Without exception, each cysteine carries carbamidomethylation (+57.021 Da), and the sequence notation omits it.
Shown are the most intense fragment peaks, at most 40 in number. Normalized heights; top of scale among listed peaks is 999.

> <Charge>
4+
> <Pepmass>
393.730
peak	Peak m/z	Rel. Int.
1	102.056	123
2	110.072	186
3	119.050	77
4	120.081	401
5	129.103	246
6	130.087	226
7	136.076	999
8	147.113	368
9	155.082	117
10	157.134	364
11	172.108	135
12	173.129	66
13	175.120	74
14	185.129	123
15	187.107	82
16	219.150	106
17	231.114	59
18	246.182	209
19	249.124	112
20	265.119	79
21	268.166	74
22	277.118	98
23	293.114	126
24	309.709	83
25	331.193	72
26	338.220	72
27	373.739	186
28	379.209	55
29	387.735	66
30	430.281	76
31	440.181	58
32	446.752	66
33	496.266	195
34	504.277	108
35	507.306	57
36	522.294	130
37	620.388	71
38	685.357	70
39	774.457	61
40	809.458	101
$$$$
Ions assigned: y1 +K at 147.113, y2 +V at 246.182, y4 +EF at 522.294, y5 +Y at 685.357, b2 +LA at 185.129, b4 +GH at 379.209, b5 +K at 507.306, b6 +L at 620.388, b8 +PG at 774.457, b8^2 at 387.735, y1-H2O at 129.103, y1-NH3 at 130.087, y4-H2O at 504.277, a2 at 157.134, internal-PG at 155.082, internal-EF-CO at 249.124, internal-YE-CO at 265.119, internal-LPG at 268.166, internal-EF at 277.118, internal-YE at 293.114, internal-YEF at 440.181, imm E at 102.056, imm H at 110.072, imm F at 120.081, imm Y at 136.076
Proposed sequence: LAGHKLPGLYEFVK
ID confidence: very strong, 99%
PTMs: none
Monoisotopic mass: 1570.8871 Da
Bonds covered: 9 of 13
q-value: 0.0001
Stretches of unproven order: L1-A2, G3-H4, P7-G8, E11-F12

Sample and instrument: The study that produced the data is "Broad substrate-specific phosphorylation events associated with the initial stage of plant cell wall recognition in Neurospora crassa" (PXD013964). Biological source: Neurospora crassa. Experimental condition: strain: FGSC 2489; genotype: wild type; medium: Vogel's salts, pre-grown on 2% sucrose; treatment: D-xylose; dose: 2 mM; time: 2 minute. Protein digestion was performed with trypsin. The measurements were made on Q Exactive.